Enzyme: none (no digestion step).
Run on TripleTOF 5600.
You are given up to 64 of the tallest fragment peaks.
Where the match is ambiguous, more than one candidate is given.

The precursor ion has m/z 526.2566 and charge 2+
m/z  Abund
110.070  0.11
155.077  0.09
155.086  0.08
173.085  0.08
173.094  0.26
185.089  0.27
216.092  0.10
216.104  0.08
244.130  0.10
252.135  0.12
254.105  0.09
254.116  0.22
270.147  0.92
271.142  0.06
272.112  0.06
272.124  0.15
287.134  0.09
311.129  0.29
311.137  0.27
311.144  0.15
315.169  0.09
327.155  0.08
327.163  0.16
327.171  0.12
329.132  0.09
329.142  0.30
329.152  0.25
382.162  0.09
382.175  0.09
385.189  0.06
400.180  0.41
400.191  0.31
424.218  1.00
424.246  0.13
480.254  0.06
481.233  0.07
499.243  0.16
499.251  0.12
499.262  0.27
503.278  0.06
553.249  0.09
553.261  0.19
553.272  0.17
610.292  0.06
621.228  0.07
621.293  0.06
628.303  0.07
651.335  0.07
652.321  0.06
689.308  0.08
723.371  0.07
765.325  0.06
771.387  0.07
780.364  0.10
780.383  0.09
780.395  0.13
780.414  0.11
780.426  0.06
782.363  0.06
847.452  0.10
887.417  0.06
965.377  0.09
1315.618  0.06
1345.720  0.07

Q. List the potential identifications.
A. (+42.01)-AASGAVEPGPPG (99%)

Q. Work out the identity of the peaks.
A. y5 = 424.218, y3 = 270.147, b5 = 400.180, b4 = 329.142, b4-18 = 311.137, b2 = 185.089, y2 = 173.094, b3-18 = 254.116, y6 = 553.261, y4 = 327.163, b3 = 272.124, y3-18 = 252.135, b6 = 499.251, a3 = 244.130, b5-18 = 382.175, int SGAV = 315.169, int ASGA = 287.134, y9 = 780.383, b7 = 628.303, b6-18 = 481.233, y8 = 723.371, y7 = 652.321, b7-18 = 610.292, b9 = 782.363

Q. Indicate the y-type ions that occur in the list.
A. y2, y3, y4, y5, y6, y7, y8 and y9.

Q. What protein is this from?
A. Zinc finger protein ZPR1 (ZPR1, O75312), residues 2 to 13.